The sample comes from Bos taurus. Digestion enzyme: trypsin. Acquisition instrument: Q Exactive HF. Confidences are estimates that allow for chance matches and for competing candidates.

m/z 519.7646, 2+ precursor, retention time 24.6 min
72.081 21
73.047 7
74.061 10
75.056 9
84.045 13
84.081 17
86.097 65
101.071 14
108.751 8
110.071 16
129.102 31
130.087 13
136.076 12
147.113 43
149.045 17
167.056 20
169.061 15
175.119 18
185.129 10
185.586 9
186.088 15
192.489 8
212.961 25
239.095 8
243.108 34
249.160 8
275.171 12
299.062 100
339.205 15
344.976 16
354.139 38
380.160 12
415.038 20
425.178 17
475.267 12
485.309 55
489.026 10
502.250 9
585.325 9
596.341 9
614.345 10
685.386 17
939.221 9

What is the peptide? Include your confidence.
[Gln->pyro-Glu]-QGGQAEPLQK, 0.99

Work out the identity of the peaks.
y1 at 147.113, y2 at 275.171, y4 at 485.309, y5 at 614.345, y6 at 685.386, b2 at 169.061, b4 at 354.139, b5 at 425.178, y1-H2O at 129.102, y1-NH3 at 130.087, y5-H2O at 596.341, a1 at 84.045, int GGQ at 243.108, int PLQ at 339.205, K-NH3 immonium at 84.081, L/I immonium at 86.097, Q immonium at 101.071

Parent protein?
Ras GTPase-activating-like protein IQGAP1 (IQGAP1, A0A3Q1MIB0), residues 359 to 368.

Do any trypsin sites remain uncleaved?
Missed sites: 0.

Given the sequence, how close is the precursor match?
By calculation the m/z is 519.7644, which means an error of +0.5 ppm.

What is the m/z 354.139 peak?
m/z 354.139 is assigned as b4, that is, the first 4 residues (QGGQ), charge 1+.